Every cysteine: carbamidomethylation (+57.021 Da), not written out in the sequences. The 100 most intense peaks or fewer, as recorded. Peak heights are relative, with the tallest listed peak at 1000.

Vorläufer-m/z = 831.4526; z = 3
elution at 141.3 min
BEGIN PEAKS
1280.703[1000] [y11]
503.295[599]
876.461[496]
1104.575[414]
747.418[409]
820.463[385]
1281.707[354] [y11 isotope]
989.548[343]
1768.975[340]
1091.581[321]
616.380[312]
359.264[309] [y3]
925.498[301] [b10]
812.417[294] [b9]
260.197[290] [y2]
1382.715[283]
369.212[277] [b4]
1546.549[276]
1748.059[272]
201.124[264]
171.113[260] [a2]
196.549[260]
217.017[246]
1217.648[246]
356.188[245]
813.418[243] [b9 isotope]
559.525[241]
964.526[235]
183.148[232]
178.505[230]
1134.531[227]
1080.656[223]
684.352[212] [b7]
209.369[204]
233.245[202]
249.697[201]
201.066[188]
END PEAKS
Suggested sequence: TPIGSLN(+0.98)GALSTVPLHDLCSVVIK
Chance of being right: 0.85
Calculated mass: 2491.3356 Da | Precursor error: +0.1 ppm | Measured neutral mass: 2491.336 Da | Residues the ladder does not order: T1-G4, S5-N7, G8-A9, S11-V13, P14-V21, I23-K24

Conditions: The sample under study is from Sparus aurata. Experimental condition: material: liver; trial: net handling; time: 45 days. The proteins were cleaved with trypsin. Instrument of acquisition: Q Exactive.